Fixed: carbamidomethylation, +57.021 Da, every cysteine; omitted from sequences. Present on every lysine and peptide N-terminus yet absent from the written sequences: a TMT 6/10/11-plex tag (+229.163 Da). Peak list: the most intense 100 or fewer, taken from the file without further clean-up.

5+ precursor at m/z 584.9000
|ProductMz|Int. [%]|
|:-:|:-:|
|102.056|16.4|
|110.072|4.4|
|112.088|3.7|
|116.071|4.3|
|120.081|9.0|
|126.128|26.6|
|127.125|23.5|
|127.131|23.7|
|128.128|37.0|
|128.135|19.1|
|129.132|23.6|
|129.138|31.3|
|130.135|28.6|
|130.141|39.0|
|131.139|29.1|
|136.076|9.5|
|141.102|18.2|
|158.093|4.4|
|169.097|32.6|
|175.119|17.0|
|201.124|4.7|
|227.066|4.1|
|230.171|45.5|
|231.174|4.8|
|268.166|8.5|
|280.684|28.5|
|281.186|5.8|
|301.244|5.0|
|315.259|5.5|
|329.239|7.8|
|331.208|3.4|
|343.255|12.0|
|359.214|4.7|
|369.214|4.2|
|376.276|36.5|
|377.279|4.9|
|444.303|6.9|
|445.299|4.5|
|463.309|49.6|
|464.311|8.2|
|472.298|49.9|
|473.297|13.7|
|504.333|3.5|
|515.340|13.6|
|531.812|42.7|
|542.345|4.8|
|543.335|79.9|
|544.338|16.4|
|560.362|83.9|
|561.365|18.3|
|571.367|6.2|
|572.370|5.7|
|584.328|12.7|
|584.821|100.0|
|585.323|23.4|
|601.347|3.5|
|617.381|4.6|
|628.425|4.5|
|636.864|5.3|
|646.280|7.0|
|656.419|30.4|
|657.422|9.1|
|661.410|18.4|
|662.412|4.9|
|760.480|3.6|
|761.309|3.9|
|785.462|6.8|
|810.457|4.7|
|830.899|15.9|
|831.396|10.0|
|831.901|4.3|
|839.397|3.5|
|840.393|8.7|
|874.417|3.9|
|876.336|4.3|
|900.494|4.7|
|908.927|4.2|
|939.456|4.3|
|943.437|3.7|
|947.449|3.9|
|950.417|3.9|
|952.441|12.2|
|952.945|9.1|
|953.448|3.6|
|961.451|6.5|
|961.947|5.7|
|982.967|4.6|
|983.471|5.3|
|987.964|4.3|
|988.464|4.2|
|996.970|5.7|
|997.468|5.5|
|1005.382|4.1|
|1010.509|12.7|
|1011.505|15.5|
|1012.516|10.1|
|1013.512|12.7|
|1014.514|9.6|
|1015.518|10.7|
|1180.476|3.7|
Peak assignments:
102.056 → imm E
112.088 → imm R-17
126.128 → tag reporter
127.125 → tag reporter
127.131 → tag reporter
128.128 → tag reporter
128.135 → tag reporter
129.132 → tag reporter
129.138 → tag reporter
130.135 → tag reporter
130.141 → tag reporter
131.139 → tag reporter
141.102 → int. AP-28
169.097 → int. AP
201.124 → int. VT
230.171 → tag ion
231.174 → tag ion M+1
268.166 → int. PAV
280.684 → y3^2
281.186 → y3^2 M+1
315.259 → a1
331.208 → y4^2
343.255 → b1
369.214 → int. PAVT
376.276 → y1
377.279 → y1 M+1
444.303 → a2
445.299 → y2-18
463.309 → y2
464.311 → y2 M+1
472.298 → b2
473.297 → b2 M+1
515.340 → a3
543.335 → b3
544.338 → b3 M+1
560.362 → y3
561.365 → y3 M+1
628.425 → a4
656.419 → b4
657.422 → b4 M+1
661.410 → y4
662.412 → y4 M+1
760.480 → y5
785.462 → b5
830.899 → b13^2
831.396 → b13^2 M+1
831.901 → b13^2 M+2
874.417 → b14^2
900.494 → b6
908.927 → b15-18^2
952.441 → b16-18^2
952.945 → b16-18^2 M+1
953.448 → b16-18^2 M+2
961.451 → b16^2
961.947 → b16^2 M+1
987.964 → b17-18^2
988.464 → b17-18^2 M+1
996.970 → b17^2
997.468 → b17^2 M+1
1015.518 → b7
Proposed sequence: LEAIEDDSGRETDSSSAPAVTPSK, 90%
Molecular formula: C116[13C]8H204N30[15N]2O48; Matched intensity: 72%; Cleavages seen: 16 of 23; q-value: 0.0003; From protein: Ubiquitin carboxyl-terminal hydrolase 14 (Usp14, Q9JMA1); Residues: 215-238; Order taken from the database: S8-D13, P18-A19

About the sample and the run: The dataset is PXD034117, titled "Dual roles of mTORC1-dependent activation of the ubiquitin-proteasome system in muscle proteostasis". The sample analysed here came from Mus musculus. Experimental condition: material: skeletal muscle. The digestion used trypsin. The data come from Q Exactive HF.